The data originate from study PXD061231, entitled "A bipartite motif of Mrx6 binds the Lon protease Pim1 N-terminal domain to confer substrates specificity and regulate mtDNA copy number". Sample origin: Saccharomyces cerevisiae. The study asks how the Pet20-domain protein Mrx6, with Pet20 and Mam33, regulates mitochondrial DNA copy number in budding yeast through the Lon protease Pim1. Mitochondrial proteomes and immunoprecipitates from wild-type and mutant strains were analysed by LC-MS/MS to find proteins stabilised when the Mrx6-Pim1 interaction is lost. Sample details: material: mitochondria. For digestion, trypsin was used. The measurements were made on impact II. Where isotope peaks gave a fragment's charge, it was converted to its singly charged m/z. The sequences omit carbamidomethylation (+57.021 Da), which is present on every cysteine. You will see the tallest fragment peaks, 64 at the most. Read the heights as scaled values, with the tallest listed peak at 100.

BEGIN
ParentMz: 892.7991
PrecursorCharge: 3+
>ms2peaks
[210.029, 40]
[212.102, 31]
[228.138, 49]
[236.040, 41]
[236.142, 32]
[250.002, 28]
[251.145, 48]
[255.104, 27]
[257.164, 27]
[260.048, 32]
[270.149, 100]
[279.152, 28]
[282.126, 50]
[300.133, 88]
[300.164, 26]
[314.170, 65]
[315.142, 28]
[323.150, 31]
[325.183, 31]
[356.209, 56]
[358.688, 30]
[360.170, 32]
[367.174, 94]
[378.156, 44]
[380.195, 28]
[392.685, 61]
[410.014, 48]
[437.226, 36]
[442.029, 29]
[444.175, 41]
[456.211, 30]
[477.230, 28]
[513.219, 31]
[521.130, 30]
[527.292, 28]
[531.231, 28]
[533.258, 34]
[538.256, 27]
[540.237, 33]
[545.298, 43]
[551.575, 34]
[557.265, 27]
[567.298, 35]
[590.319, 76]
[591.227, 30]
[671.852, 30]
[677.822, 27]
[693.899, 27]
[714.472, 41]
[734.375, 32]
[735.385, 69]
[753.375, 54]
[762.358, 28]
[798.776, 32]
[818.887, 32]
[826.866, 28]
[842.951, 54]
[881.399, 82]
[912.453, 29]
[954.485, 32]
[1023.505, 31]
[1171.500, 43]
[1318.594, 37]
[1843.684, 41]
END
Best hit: LLLSGNTTLQTQINNAIM(ox)GSLSNEK
Posterior probability: 60%
Close rivals: none close
Measured neutral mass: 2675.375 Da
Peak identities: 358.688: y7-H2O++; 477.230: y4+; 533.258: y10++; 590.319: y5+; 734.375: y7+; 881.399: y8+